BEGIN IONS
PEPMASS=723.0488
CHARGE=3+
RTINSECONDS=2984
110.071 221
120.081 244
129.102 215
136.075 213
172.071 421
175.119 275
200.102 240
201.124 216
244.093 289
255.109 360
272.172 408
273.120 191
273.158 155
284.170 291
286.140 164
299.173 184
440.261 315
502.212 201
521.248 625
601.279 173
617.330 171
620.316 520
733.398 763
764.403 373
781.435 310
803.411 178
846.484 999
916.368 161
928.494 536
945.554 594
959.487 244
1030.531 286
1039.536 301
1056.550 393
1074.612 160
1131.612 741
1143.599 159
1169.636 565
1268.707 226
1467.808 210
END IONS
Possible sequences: {"GNTADQIAQVLQFNQVGVHK": "99%"}
Modifications: none; Elemental formula: C94H151N29O30; Monoisotopic mass: 2166.1182 Da; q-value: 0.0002; Source protein: Uncharacterized protein (LOC281376, F1MG91); Position in protein: 49-68; Taxon: Bos taurus; Observed mass: 2166.125 Da; Residues the ladder does not order: G1-N2, A4-I7, A8-Q9, N14-V16, G17-V18, H19-K20
Marked peaks: immonium H 110.071 | immonium F 120.081 | y1-H2O 129.102 | b2 172.071 | b3-H2O 255.109 | b3 273.120 | y2 284.170 | int. AQV 299.173 | y4 440.261 | y7-NH3 764.403 | y7 781.435 | y8 928.494 | y9-NH3 1039.536 | y9 1056.550 | y10 1169.636 | y11 1268.707 | y13 1467.808
Probably mixed in: SDIGEVILVGGMTR/2 at m/z 723.88, with y1 175.119 | b5 502.212 | y5 521.248 | b6 601.279 | y6 620.316 | y7 733.398 | y8 846.484 | y9 945.554 | y11 1131.612

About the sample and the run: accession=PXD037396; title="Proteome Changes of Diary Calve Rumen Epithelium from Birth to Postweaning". This sample is of Bos taurus origin. Recorded for this sample: strain: Holstein; material: rumen epithelium. enzyme=trypsin. How were the spectra acquired? On Q Exactive HF, using HCD.